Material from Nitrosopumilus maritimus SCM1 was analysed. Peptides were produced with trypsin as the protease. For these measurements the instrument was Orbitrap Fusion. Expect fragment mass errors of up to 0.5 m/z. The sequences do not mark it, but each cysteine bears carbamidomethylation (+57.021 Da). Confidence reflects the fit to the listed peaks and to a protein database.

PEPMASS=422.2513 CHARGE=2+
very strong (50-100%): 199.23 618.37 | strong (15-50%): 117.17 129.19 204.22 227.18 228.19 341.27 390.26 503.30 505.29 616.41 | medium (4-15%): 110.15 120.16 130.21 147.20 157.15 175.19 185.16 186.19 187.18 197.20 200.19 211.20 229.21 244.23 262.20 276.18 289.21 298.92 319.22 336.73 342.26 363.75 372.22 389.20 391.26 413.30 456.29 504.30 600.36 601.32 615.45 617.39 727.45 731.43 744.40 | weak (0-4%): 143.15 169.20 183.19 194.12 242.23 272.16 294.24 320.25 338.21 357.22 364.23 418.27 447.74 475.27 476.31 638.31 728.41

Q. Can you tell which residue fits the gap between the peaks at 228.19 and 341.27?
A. The interval measures 113.08 and matches leucine or isoleucine (L/I), residue mass 113.08.

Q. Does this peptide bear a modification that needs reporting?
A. No, none to report.

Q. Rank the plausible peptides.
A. VQLIADGK
Match probability: 99%

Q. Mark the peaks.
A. 129.19 y1-H2O, 147.20 y1, 186.19 y2-H2O, 204.22 y2, 211.20 b2-NH3, 228.19 b2, 319.22 y3, 341.27 b3, 372.22 y4-H2O, 390.26 y4, 391.26 y4 13C, 503.30 y5, 504.30 y5 13C, 616.41 y6, 617.39 y6 13C, 727.45 y7-NH3, 728.41 y7-NH3 13C, 744.40 y7